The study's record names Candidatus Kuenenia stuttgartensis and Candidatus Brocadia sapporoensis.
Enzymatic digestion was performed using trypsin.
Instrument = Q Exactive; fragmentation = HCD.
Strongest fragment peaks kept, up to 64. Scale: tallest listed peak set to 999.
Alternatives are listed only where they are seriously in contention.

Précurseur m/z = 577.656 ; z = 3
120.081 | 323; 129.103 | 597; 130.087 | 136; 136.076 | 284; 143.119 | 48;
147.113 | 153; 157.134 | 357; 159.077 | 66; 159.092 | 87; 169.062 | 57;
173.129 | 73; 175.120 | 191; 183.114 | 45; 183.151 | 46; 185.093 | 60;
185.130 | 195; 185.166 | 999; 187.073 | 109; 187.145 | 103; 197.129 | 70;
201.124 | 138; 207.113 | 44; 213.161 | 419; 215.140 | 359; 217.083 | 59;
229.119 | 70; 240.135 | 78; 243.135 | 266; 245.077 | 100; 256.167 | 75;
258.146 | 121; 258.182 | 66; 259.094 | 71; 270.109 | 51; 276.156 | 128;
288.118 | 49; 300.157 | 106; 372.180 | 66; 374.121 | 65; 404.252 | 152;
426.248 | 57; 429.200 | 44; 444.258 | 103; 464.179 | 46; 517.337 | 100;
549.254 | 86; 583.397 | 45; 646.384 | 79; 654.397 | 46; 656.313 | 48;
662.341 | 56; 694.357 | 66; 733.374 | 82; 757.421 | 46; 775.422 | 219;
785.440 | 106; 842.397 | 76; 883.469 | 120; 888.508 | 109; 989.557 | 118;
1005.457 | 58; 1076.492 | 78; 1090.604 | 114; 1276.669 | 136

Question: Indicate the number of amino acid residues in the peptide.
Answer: Residue count: 15.

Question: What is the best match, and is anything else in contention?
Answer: IVLEGETTIEEIKEK, almost certain

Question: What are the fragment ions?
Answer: y1-H2O (129.103), y1-NH3 (130.087), y1 (147.113), a2 (185.166), b2 (213.161), y2-H2O (258.146), int(GET-H2O) (270.109), y2 (276.156), int(GET) (288.118), int(LEG) (300.157), int(IEE) (372.180), y3 (404.252), int(LEGE) (429.200), y4 (517.337), y5 (646.384), y12-H2O^2 (694.357), y6 (775.422), y7 (888.508), y8 (989.557), y9 (1090.604), y11 (1276.669)

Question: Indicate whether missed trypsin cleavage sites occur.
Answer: 1; cleavage was missed after K13.

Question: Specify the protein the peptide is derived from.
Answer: Helix-hairpin-helix domain-containing protein (kustc0678, Q1PW28, Kuenenia stuttgartiensis), residues 97 to 111 (not unique: other genes encoding it, 2).

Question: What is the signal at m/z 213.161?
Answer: The peak at m/z 213.161 comes from b2, that is, the first 2 residues (IV), charge 1+.